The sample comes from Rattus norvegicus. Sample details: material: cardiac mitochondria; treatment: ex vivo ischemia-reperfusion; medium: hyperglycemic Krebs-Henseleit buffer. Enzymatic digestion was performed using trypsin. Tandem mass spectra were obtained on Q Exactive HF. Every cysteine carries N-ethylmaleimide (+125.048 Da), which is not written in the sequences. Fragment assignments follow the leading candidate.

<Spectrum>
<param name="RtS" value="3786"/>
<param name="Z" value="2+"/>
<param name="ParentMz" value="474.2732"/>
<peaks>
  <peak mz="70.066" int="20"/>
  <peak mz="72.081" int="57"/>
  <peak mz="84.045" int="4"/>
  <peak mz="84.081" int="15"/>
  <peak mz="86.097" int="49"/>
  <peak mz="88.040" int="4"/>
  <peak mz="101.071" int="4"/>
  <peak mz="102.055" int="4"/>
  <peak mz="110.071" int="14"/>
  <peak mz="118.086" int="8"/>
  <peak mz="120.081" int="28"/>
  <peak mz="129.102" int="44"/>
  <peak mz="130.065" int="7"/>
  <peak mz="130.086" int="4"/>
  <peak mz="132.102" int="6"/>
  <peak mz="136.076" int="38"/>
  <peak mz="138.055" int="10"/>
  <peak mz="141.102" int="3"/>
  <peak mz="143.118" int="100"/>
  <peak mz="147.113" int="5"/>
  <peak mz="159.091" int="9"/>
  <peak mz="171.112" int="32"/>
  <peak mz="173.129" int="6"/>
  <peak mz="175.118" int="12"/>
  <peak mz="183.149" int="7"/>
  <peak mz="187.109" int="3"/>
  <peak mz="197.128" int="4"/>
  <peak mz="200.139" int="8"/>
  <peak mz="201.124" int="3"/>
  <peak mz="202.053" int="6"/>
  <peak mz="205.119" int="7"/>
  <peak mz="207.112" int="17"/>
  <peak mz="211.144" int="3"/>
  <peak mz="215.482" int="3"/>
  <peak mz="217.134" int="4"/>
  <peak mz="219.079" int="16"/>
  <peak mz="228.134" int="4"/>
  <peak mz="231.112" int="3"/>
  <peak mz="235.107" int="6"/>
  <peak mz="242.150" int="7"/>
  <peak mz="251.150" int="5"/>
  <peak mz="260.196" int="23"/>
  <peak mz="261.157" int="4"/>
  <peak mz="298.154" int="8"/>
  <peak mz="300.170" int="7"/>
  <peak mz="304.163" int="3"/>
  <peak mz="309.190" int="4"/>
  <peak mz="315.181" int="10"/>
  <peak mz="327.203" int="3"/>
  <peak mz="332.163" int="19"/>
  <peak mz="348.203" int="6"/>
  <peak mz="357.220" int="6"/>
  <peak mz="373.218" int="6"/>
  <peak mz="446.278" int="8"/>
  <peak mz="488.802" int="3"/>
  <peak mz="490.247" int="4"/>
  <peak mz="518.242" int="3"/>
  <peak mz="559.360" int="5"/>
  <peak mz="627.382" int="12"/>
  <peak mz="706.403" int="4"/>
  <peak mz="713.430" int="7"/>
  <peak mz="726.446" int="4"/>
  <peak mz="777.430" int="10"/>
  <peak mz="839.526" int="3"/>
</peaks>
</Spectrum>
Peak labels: 132.102 -> y1 +L, 260.196 -> y2 +K, 446.278 -> y3 +W, 559.360 -> y4 +L, 777.430 -> y6 +AM[Oxidation], 171.112 -> b2 +AV, 242.150 -> b3 +A, 713.430 -> y6-CH4SO, 143.118 -> a2, 219.079 -> int(AM[Oxidation]), 300.170 -> int(LW), 315.181 -> int(WK), 332.163 -> int(AM[Oxidation]L), 518.242 -> int(AM[Oxidation]LW), 72.081 -> imm V, 84.081 -> imm K-NH3, 86.097 -> imm L/I, 159.091 -> imm W
Ranking:
#1 AVAM[Oxidation]LWKL, probability 99%
Calculated mass: 946.5310 Da
Precursor error: +0.9 ppm
Matched intensity: 51%
Bond coverage: 6 of 7
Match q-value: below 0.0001
Observed mass: 946.532 Da